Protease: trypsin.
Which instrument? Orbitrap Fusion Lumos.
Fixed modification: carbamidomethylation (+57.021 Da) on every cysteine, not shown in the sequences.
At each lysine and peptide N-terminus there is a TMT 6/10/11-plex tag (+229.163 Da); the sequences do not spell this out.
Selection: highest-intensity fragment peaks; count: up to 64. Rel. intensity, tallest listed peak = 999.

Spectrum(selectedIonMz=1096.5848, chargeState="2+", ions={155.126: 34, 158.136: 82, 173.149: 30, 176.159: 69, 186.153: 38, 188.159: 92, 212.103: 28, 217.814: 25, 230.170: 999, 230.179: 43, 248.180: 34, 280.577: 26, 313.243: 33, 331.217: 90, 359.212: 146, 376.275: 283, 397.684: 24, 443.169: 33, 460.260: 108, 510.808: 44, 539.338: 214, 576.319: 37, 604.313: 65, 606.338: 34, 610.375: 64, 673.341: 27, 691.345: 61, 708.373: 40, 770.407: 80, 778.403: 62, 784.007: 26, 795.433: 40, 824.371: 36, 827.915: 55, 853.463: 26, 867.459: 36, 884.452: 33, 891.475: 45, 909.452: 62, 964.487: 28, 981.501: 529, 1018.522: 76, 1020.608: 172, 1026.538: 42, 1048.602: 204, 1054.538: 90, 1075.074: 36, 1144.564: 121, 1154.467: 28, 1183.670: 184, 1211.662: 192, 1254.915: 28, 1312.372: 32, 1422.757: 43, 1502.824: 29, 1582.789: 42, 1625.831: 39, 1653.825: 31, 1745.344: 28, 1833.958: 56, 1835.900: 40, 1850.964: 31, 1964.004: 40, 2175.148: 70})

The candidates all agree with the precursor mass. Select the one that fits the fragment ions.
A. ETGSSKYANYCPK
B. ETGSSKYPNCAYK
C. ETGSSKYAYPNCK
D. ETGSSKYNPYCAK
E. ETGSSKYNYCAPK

Option: B; peptide: ETGSSKYPNCAYK.

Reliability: 0.99
Explained peaks: 376.275 = y1, 539.338 = y2, 610.375 = y3, 770.407 = y4, 884.452 = y5, 981.501 = y6, 1144.564 = y7, 1833.958 = y12, 359.212 = b1, 460.260 = b2, 604.313 = b4, 691.345 = b5, 1048.602 = b6, 1211.662 = b7, 606.338 = b7 2+, 1422.757 = b9, 1582.789 = b10, 1653.825 = b11, 673.341 = b5-H2O, 331.217 = a1, 576.319 = a4, 1020.608 = a6, 1183.670 = a7, 1625.831 = a11, 212.103 = internal PN, 443.169 = internal PNCA, 230.170 = intact tag